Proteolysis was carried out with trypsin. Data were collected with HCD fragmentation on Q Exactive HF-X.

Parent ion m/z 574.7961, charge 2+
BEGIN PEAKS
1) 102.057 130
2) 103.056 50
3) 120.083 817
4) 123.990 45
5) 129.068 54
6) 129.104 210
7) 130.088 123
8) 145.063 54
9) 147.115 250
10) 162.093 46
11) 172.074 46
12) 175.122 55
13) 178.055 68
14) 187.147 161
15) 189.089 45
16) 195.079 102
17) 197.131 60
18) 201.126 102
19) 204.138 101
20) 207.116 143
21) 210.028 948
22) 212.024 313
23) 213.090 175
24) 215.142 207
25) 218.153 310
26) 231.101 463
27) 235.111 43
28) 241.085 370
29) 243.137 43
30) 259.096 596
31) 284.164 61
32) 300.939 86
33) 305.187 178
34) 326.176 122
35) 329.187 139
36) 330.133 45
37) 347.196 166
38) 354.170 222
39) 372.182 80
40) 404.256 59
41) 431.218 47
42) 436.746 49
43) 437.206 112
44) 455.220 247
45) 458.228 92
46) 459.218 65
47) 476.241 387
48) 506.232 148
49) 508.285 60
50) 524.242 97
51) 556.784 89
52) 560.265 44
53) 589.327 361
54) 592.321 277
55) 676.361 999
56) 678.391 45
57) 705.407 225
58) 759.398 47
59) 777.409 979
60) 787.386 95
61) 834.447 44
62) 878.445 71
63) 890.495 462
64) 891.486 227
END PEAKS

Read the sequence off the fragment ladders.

With a charge of 2+, the precursor at m/z 574.7961 amounts to 1147.578 Da as a neutral molecule.

y ions in order from the C-terminus, measured from water plus a proton (19.018):
y1 147.115: +128.097 = K
y2 218.153: +71.038 = A
y3 347.196: +129.043 = E
y4 476.241: +129.045 = E
y5 589.327: +113.086 = L/I
y6 676.361: +87.034 = S
y7 777.409: +101.048 = T
y8 890.495: +113.086 = L/I
Intact peptide (MH+) less the final y ion: 258.09 = a gap consistent with E + E

Stepping through the b ions from the N-terminus, beginning from a proton (1.007):
b2 259.096: +258.089 = a gap consistent with E + E
b3 372.182: +113.086 = L/I
b5 560.265: +188.083 = a gap that could be S + T

These singly charged ions give only part of the sequence: <258.089>LTSLEEAK. L is written for L/I.

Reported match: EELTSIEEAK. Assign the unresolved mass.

EE weighs 258.085, for the gap of 258.089.
Peptide mass: 1147.561 Da (calculated).

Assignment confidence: near certain, 99%
Fragment ions:
a1: 102.057
y1-18: 129.104
y1-17: 130.088
y1: 147.115
int LT-28: 187.147
int TS: 189.089
int LT-18: 197.131
y2-17: 201.126
int LT: 215.142
y2: 218.153
a2: 231.101
b2-18: 241.085
int EL: 243.137
b2: 259.096
y3-18: 329.187
int EEA: 330.133
y3: 347.196
b3-18: 354.170
b3: 372.182
int ELTS: 431.218
y8-18^2: 436.746
b4-18: 455.220
y4-18: 458.228
y4-17: 459.218
y4: 476.241
b5: 560.265
y5: 589.327
y6: 676.361
y7-18: 759.398
y7: 777.409
y8: 890.495
Another precursor seems to contribute: GSNGELGMVTGK (2+, m/z 575.29): b2 145.063, y2 204.138, y3 305.187, y4 404.256, y6 592.321, y7 705.407, y8 834.447